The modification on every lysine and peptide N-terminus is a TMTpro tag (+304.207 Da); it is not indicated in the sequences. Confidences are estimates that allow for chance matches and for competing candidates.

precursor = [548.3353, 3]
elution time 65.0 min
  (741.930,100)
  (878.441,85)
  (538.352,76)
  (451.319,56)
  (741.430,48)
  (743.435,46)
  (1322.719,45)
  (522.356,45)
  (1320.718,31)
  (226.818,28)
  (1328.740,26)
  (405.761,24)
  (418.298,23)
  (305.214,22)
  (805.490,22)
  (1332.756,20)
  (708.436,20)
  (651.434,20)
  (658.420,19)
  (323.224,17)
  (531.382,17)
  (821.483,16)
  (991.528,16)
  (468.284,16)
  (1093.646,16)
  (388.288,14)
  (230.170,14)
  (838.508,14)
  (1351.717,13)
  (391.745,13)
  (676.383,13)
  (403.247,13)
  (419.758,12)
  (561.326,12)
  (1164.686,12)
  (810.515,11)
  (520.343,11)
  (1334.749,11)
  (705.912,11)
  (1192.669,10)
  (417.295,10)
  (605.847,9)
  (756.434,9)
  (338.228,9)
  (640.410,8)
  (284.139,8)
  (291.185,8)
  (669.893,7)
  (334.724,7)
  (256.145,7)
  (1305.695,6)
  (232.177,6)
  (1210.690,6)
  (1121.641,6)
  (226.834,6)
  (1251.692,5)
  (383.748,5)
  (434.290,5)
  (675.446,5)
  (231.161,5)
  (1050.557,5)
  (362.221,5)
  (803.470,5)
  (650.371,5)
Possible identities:
  RLTYPWAK: 0.99
Chemical formula: C66[13C]14H125N15[15N]4O17 | Calculated mass: 1641.9852 Da | Error: -0.7 ppm | Explained intensity: 29% | Source protein: nitrite reductase (cytochrome; ammonia-forming) (nrfA, Q6MJF3) | Residues: 257-264 | Taxon: Bdellovibrio bacteriovorus | Precursor neutral mass: 1641.984 Da | Residues the ladder does not order: L2-T3
Identified fragments:
231.16 b1 2+
305.21 whole tag
338.23 b3 2+
403.25 y4 2+
419.76 b4 2+
434.29 y1-NH3
451.32 y1
468.28 b5 2+
522.36 y2
561.33 b6 2+
658.42 b3-NH3
675.45 b3
708.44 y3
805.49 y4
810.52 a4
821.48 b4-NH3
838.51 b4
1093.65 a6
1121.64 b6
1164.69 y7-H2O
1192.67 b7

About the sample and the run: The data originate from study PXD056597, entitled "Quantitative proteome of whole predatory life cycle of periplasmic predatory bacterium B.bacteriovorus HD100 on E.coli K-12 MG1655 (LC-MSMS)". This one is from Bdellovibrio bacteriovorus HD100. Sample conditions: strain: HD100 and K-12 MG1655; material: cell pellet; genotype: wild type; medium: Ca/HEPES buffer. Digestion: trypsin. Spectrometer: Orbitrap Fusion Lumos.